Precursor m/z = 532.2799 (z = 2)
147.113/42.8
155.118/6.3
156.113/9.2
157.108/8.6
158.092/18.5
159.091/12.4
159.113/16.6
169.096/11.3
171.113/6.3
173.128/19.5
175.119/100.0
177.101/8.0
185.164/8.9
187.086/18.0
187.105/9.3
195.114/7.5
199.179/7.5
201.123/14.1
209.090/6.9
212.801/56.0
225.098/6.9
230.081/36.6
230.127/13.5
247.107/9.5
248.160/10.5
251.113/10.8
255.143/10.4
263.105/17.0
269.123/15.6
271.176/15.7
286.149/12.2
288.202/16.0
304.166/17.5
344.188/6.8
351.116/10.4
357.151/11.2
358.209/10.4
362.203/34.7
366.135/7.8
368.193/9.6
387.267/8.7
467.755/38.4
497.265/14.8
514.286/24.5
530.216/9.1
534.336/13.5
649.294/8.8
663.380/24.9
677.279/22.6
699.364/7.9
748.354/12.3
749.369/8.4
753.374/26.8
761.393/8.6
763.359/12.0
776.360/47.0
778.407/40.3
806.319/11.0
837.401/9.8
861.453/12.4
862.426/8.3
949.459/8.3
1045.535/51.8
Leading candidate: ERDEFVIR, very strong
Error: -0.5 ppm
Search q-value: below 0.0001
Protein match: Proline-rich protein 12 (PRR12, Q9ULL5)
Location: 1576-1583
Fragment ions: y1 (175.119), b6 (776.360), y6 (778.407), y7 2+ (467.755), y5 (663.380), b5 (677.279), y1-NH3 (158.092), y2 (288.202), y2-NH3 (271.176), b2-NH3 (269.123), y4 (534.336), a6 (748.354), b2 (286.149), b4 (530.216), a5 (649.294), y3 (387.267), y1-H2O (157.108), y6-NH3 (761.393)

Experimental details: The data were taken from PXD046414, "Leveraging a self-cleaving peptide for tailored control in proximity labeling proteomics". Sampled organism(s): Homo sapiens. Proteins were proteolysed with trypsin. The peptides were measured on Q Exactive HF. Peaks come from MaxQuant's processed lists, in which most multiply charged fragments are given as 1+.